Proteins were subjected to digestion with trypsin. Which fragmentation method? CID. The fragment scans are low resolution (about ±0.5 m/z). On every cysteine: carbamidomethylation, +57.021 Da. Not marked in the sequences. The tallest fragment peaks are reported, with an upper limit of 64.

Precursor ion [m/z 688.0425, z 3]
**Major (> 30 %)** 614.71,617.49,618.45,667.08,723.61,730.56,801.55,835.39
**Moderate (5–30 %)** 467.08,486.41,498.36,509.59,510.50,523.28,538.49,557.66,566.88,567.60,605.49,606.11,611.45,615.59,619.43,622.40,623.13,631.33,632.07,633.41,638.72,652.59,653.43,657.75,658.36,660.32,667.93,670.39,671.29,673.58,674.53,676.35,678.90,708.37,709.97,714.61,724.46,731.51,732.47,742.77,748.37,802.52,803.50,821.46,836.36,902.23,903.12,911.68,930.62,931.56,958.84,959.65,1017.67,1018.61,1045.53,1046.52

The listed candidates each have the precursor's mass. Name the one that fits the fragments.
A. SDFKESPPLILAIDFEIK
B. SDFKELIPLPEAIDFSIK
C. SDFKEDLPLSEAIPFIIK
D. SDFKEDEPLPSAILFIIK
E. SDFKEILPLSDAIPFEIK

Answer: C, SDFKEDLPLSEAIPFIIK. Series b and y, matched ions: 6 for A, 7 for B, 18 for C, 9 for D and 10 for E.

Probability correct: 99%
Explained peaks:
509.59	y9 2+
523.28	b9 2+
566.88	b10 2+
605.49	y11-H2O 2+
614.71	y11 2+
617.49	y5
618.45	y5 13C
622.40	b11-H2O 2+
631.33	b11 2+
667.08	b12 2+
723.61	b13 2+
730.56	y6
731.51	y6 13C
801.55	y7
802.52	y7 13C
835.39	b7
836.36	b7 13C
902.23	b16 2+
930.62	y8
931.56	y8 13C
958.84	b17 2+
1017.67	y9
1018.61	y9 13C
1045.53	b9
1046.52	b9 13C